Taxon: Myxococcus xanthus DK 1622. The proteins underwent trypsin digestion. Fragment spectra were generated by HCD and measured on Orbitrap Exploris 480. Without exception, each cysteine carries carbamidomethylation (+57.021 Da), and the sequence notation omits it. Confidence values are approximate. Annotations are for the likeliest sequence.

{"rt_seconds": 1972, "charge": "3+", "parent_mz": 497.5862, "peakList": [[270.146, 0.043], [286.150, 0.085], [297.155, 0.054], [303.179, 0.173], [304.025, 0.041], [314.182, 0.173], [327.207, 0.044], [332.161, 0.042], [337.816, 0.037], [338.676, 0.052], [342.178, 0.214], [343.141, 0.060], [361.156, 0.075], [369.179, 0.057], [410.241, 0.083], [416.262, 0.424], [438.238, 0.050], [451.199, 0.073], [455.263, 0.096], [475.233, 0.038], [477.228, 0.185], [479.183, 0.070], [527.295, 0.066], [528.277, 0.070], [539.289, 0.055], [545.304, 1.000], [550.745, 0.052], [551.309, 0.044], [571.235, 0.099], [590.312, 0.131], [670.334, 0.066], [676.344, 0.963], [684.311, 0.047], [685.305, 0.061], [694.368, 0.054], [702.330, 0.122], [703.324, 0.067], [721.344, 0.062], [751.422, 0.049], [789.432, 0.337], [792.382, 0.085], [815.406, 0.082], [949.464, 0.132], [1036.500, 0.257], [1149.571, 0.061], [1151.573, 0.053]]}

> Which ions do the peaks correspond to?
303.179 -> y2 +QR; 416.262 -> y3 +I; 545.304 -> y4 +E; 676.344 -> y5 +M; 338.676 -> y5²⁺; 789.432 -> y6 +L; 949.464 -> y7 +C; 475.233 -> y7²⁺; 1036.500 -> y8 +S; 1149.571 -> y9 +I; 342.178 -> b4; 455.263 -> b5 +I; 702.330 -> b7 +SC; 815.406 -> b8 +L; 286.150 -> y2-NH3; 527.295 -> y4-H2O; 528.277 -> y4-NH3; 438.238 -> b5-NH3; 684.311 -> b7-H2O; 685.305 -> b7-NH3; 314.182 -> a4; 361.156 -> int ISC

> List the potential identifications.
  GANVISCLMEIQR (0.99)